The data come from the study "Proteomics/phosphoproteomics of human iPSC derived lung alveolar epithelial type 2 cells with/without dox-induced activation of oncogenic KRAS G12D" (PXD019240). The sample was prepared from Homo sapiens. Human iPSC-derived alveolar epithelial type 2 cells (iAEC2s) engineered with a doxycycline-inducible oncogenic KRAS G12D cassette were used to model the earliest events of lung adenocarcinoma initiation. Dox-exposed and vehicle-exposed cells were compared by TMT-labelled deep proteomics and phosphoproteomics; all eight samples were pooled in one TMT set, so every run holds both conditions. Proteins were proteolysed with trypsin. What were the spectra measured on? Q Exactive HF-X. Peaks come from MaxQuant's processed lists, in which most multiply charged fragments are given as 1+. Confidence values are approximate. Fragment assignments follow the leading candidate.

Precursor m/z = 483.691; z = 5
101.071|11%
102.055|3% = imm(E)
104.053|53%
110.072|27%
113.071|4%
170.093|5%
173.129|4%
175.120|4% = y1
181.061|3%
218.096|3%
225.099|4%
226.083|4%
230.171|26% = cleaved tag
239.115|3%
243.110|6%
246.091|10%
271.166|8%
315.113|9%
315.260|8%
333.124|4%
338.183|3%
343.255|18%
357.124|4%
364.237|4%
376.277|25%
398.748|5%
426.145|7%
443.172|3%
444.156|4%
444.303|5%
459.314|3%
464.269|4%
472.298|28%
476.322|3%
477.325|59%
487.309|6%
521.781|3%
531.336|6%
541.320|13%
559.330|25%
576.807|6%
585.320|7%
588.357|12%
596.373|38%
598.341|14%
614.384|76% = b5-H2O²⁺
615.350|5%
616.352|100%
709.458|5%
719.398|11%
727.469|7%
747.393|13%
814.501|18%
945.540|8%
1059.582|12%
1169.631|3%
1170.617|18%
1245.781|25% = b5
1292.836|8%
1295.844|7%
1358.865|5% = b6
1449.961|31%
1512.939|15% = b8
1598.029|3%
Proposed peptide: (tmt)-K(tmt)GEK(tmt)DIPGLTDTTVPR
Confidence: 55%
Alternative assignments: another sequence or form, probability 45%
Neutral mass: 2413.419 Da